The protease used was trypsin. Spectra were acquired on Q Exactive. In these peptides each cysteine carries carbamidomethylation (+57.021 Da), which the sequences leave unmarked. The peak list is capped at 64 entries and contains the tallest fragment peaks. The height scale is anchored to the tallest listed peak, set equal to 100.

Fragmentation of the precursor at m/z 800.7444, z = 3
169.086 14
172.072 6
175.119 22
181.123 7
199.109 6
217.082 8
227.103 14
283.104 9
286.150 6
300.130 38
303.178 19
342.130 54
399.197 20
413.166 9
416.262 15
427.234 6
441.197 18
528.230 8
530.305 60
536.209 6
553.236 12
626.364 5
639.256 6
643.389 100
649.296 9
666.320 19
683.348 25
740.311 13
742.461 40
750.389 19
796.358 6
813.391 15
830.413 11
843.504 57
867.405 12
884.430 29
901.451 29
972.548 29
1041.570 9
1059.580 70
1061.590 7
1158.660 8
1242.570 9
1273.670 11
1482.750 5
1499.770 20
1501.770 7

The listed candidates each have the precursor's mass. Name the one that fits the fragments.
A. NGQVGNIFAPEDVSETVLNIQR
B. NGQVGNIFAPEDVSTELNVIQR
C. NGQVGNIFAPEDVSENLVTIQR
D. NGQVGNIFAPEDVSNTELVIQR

A, that is, NGQVGNIFAPEDVSETVLNIQR. Totals of matched b and y ions: 19 for A, 17 for B, 17 for C and 16 for D.

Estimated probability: 99%
Ions assigned: 172.072 -> b2 | 175.119 -> y1 | 199.109 -> int PE-CO | 217.082 -> int SE | 227.103 -> int PE | 283.104 -> b3-NH3 | 286.150 -> y2-NH3 | 300.130 -> b3 | 303.178 -> y2 | 342.130 -> int PED | 399.197 -> b4 | 413.166 -> int APED | 416.262 -> y3 | 441.197 -> int PEDV | 528.230 -> int PEDVS | 530.305 -> y4 | 553.236 -> b6-NH3 | 626.364 -> y5-NH3 | 643.389 -> y5 | 666.320 -> b7-NH3 | 683.348 -> b7 | 742.461 -> y6 | 750.389 -> y13(2+) | 813.391 -> b8-NH3 | 830.413 -> b8 | 843.504 -> y7 | 884.430 -> b9-NH3 | 901.451 -> b9 | 972.548 -> y8 | 1041.570 -> y9-H2O | 1059.580 -> y9 | 1242.570 -> b12 | 1273.670 -> y11 | 1482.750 -> y13-NH3 | 1499.770 -> y13